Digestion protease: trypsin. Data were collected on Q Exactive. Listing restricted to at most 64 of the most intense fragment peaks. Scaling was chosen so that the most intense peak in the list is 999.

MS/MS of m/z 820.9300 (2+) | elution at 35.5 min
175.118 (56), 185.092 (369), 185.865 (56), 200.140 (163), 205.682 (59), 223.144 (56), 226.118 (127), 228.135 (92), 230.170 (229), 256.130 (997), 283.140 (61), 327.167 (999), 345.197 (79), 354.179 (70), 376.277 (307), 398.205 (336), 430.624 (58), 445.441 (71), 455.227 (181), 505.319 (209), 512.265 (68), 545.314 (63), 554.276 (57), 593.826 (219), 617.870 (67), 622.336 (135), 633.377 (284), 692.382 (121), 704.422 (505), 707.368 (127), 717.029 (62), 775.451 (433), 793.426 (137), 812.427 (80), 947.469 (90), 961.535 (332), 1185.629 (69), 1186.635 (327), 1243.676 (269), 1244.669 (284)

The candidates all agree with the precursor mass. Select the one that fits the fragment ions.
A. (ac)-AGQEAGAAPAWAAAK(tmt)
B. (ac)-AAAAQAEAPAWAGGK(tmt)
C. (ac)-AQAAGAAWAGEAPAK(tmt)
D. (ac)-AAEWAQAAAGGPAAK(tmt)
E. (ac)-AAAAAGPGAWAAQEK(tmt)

E. Matches among the b and y ions: 1 for A, 7 for B, 1 for C, 2 for D and 15 for E.

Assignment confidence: 0.99
Peak assignments: 376.28 [y1] | 505.32 [y2] | 633.38 [y3] | 704.42 [y4] | 775.45 [y5] | 961.54 [y6] | 1186.64 [y9] | 593.83 [y9²⁺] | 1243.68 [y10] | 622.34 [y10²⁺] | 185.09 [b2] | 256.13 [b3] | 327.17 [b4] | 398.21 [b5] | 455.23 [b6] | 228.14 [a3] | 812.43 [parent-NH3²⁺] | 226.12 [int. AGP] | 283.14 [int. AGPG] | 554.28 [int. PGAWAA] | 230.17 [intact tag] | 1244.67 [y10 13C]